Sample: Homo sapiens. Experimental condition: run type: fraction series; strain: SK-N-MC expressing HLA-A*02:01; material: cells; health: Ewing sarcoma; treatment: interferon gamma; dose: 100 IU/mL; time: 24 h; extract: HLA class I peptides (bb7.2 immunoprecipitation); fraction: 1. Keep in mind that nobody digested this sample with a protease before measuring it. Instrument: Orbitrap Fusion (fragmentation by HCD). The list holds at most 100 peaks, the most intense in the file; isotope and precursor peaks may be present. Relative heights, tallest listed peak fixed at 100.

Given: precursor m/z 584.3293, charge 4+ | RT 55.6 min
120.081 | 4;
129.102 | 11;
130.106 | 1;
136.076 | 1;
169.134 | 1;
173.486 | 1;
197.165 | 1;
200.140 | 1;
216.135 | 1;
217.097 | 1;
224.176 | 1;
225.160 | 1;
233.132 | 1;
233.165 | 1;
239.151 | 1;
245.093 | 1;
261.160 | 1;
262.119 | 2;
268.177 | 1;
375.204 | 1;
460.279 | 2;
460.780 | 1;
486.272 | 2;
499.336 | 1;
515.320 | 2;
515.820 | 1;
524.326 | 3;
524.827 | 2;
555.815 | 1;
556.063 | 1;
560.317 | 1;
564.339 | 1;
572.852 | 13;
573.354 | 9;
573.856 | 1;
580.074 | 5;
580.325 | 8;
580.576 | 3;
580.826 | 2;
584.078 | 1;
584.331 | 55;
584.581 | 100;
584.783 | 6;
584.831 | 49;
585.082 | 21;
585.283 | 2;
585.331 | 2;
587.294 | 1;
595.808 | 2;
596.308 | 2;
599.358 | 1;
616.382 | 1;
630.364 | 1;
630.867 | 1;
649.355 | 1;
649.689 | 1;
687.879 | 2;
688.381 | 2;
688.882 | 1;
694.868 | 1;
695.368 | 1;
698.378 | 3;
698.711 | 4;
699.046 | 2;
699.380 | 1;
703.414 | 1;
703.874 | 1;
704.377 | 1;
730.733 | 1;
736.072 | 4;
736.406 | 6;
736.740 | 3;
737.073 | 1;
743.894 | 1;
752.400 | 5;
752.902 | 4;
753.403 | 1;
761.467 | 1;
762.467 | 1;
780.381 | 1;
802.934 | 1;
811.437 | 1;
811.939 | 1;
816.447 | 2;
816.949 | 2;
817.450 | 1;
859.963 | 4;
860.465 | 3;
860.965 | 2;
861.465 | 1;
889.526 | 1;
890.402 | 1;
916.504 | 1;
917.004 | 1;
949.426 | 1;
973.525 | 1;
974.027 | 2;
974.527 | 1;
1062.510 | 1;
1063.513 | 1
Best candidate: KLFNLSKEDDVRQYVVRKP
Conf.: 0.99
Calculated monoisotopic mass: 2333.2856 Da | Precursor error: +1.1 ppm | Explained intensity: 88% | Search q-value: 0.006 | Protein match: Small ribosomal subunit protein eS6 (RPS6, P62753) | Location: 143-161
Fragment assignments:
120.081: F immonium
136.076: Y immonium
200.140: y5+++
216.135: internal SK
224.176: b2-H2O
225.160: b2-NH3
233.165: internal LF-CO
261.160: internal LF
262.119: internal FN
375.204: internal LFN
486.272: b4-NH3
499.336: y4
564.339: y9-NH3++
572.852: y9++
573.354: y9++ M+1
573.856: y9++ M+2
580.074: prec-NH3++++
580.325: prec-NH3++++ M+1
580.576: prec-NH3++++ M+2
580.826: prec-NH3++++ M+3
584.331: prec++++
584.581: prec++++ M+1
584.831: prec++++ M+2
585.082: prec++++ M+3
587.294: b10-NH3++
595.808: b10++
596.308: b10++ M+1
599.358: b5-NH3
616.382: b5
630.364: y10++
630.867: y10++ M+1
649.355: y16+++
649.689: y16+++ M+1
687.879: y11++
688.381: y11++ M+1
688.882: y11++ M+2
698.378: y17+++
698.711: y17+++ M+1
699.046: y17+++ M+2
699.380: y17+++ M+3
703.414: b6
736.072: y18+++
736.406: y18+++ M+1
736.740: y18+++ M+2
737.073: y18+++ M+3
743.894: y12-NH3++
752.400: y12++
752.902: y12++ M+1
753.403: y12++ M+2
761.467: y6
762.467: y6 M+1
816.447: y13++
816.949: y13++ M+1
817.450: y13++ M+2
859.963: y14++
860.465: y14++ M+1
860.965: y14++ M+2
861.465: y14++ M+3
889.526: y7
916.504: y15++
917.004: y15++ M+1
973.525: y16++
974.027: y16++ M+1
974.527: y16++ M+2